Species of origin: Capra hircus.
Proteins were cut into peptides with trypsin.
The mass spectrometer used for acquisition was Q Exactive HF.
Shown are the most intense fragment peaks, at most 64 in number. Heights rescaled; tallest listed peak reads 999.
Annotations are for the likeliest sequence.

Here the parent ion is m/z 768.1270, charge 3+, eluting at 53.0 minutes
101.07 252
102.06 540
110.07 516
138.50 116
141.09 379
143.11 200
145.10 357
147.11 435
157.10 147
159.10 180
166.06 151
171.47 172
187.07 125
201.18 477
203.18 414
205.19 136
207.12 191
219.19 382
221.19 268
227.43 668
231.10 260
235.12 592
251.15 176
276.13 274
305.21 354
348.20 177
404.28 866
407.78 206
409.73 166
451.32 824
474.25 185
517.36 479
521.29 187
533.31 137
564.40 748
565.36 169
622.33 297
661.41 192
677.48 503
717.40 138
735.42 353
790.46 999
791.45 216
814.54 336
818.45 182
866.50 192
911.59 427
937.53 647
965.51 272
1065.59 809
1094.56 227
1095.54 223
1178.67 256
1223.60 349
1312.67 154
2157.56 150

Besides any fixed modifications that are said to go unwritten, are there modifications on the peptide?
Yes. Reportable: an iTRAQ 8-plex tag on the N-terminus and an iTRAQ 8-plex tag on K15.

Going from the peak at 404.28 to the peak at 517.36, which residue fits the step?
The observed gap, 113.08, agrees with the residue mass of leucine or isoleucine (L/I), 113.08.

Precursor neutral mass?
By the relation M = (m/z − 1.00728) × 3, M is 2301.359 Da.

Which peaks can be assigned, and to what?
451.32 is y1 | 564.40 is y2 | 677.48 is y3 | 814.54 is y4 | 407.78 is y4 2+ | 911.59 is y5 | 404.28 is b1 | 517.36 is b2 | 661.41 is b4 | 790.46 is b5 | 937.53 is b6 | 1065.59 is b7 | 1178.67 is b8 | 187.07 is int GE | 207.12 is int PH-CO | 235.12 is int PH | 251.15 is int HL | 276.13 is int FQ | 348.20 is int PHL | 101.07 is Q immonium | 102.06 is E immonium | 110.07 is H immonium | 305.21 is tag ion

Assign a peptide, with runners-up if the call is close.
(itraq8)-VLSGEFQIVNPHLLK(itraq8)
Assignment confidence: 0.99
Likely also present: (itraq8)-SETITEEELVGLMNK(itraq8) [z=3] - 521.29 is b2 | 565.36 is y2 | 622.33 is b3 | 735.42 is b4 | 866.50 is y5 | 965.51 is b6